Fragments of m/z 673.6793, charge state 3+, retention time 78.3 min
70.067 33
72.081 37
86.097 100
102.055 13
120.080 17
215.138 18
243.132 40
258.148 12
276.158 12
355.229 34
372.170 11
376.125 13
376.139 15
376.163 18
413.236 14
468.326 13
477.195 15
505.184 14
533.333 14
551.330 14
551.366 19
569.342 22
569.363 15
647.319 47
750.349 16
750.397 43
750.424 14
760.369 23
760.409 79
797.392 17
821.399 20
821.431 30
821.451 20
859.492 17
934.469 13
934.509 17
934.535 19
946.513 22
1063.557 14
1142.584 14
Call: QLLITPYDESVLEEIEK
Est. probability: 99%
PTMs: none
Formula: C91H147N19O32
Precursor mass error: -14.8 ppm
Explained intensity: 58%
Protein: Ribosome-recycling factor (frr, A5VJC8)
Precursor neutral mass: 2018.016 Da
Residues whose order the peaks leave open: Q1-L3, P6-E9, E13-I15, E16-K17
Fragment annotation: 70.067 -> imm. P; 72.081 -> imm. V; 86.097 -> imm. L/I; 102.055 -> imm. E; 215.138 -> internal IT; 243.132 -> internal LE; 258.148 -> y2-18; 276.158 -> y2; 355.229 -> b3; 468.326 -> b4; 477.195 -> internal TPYD; 551.366 -> b5-18; 569.363 -> b5; 647.319 -> y5; 760.409 -> y6; 859.492 -> y7; 946.513 -> y8; 1142.584 -> b10-18

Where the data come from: The sample: organism: Lactobacillus reuteri; strain: ATCC 23272; material: cell pellet; time: 60 h growth; medium: MRS broth, anaerobic. Proteins were cut into peptides with trypsin. MS/MS acquired on TripleTOF 5600.